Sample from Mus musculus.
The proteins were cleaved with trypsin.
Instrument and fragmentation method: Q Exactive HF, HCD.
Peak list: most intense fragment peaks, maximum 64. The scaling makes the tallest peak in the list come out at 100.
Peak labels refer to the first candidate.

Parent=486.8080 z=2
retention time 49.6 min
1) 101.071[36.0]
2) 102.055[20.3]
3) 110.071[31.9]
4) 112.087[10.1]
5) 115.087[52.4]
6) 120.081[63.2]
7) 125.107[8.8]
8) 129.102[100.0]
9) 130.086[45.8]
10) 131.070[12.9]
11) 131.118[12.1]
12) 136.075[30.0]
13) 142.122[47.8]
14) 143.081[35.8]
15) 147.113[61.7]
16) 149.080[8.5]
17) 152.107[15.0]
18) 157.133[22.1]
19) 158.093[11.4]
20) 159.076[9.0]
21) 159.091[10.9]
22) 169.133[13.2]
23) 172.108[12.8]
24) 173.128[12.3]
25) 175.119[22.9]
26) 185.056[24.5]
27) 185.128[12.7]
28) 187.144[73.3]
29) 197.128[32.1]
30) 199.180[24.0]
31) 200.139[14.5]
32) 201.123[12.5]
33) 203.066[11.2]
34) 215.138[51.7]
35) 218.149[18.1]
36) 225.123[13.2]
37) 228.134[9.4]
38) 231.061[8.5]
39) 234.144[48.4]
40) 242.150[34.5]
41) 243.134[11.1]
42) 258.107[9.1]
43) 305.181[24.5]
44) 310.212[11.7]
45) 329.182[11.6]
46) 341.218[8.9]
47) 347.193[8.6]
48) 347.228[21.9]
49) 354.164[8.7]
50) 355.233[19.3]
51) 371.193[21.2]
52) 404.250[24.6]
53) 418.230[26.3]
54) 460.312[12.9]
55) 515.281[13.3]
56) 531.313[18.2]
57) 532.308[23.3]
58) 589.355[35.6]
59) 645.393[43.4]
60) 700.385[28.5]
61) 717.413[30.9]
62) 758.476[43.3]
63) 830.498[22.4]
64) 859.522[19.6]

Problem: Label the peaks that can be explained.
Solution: [(147.113, "y1+"), (234.144, "y2+"), (305.181, "y3+"), (404.250, "y4+"), (532.308, "y5+"), (645.393, "y6+"), (758.476, "y7+"), (859.522, "y8+"), (215.138, "b2+"), (129.102, "y1-H2O+"), (130.086, "y1-NH3+"), (515.281, "y5-NH3+"), (197.128, "b2-H2O+"), (310.212, "b3-H2O+"), (187.144, "a2+"), (341.218, "internal-LQV"), (355.233, "internal-LLQ"), (101.071, "imm Q")]

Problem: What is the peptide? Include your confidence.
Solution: LTLLQVASK
How sure: 99%
Apparently also in the isolation window: AALQELLSK/2 at m/z 486.79, with b2+ 143.081, y3+ 347.228, y4+ 460.312, y5+ 589.355, y6+ 717.413, y7+ 830.498